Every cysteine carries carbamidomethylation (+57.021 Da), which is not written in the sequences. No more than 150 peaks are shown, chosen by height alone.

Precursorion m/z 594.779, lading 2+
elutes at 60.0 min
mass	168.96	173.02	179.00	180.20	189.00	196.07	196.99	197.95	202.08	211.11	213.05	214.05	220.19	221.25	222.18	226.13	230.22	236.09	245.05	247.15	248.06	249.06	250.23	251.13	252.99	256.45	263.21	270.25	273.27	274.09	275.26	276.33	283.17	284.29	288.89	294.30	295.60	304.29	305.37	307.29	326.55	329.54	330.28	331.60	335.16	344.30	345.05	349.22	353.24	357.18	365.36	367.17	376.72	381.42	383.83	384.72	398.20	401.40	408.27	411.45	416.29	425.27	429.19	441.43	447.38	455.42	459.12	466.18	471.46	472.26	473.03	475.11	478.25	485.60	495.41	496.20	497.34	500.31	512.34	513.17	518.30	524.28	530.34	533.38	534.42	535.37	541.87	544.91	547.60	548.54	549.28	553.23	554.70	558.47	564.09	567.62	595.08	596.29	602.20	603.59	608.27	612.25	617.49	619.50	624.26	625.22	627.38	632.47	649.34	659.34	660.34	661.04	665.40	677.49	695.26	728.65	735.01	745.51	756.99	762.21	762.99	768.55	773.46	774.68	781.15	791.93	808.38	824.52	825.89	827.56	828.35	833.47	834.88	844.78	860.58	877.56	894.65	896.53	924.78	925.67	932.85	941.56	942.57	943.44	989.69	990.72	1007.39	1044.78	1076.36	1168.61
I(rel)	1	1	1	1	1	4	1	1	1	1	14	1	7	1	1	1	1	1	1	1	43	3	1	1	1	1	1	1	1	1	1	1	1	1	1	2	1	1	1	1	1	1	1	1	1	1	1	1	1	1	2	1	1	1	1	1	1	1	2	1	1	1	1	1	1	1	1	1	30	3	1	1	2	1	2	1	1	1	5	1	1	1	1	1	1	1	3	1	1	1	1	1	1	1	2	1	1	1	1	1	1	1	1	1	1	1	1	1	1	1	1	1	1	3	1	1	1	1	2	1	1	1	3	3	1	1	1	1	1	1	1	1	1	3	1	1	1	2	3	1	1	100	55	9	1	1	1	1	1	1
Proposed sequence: SCPANFFAFK, 0.99
Modifications: only the fixed ones; Formula: C56H77N13O14S; Calculated mass: 1187.5434 Da; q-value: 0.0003; Observed mass: 1187.543 Da; Stretches of unproven order: S1-C2, P3-A4, N5-F6, A8-K10
Marked peaks: 365.36 is y(3), 773.46 is y(6), 941.56 is y(8), 471.46 is y(8) 2+, 248.06 is b(2), 677.49 is b(6), 495.41 is y(4)-NH3, 220.19 is a(2), 942.57 is y(8) isotope

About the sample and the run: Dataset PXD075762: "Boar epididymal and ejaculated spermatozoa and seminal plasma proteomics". The specimen is from Sus scrofa domesticus. Sample conditions: strain: Pietrain; material: epididymal spermatozoa; health: mature fertile; fraction: gel band 16; extract: SDS extraction, SDS-PAGE in-gel tryptic digest. For digestion, trypsin was used. Instrument: LTQ Orbitrap Velos; fragmentation: CID. Expect fragment mass errors of up to 0.5 m/z.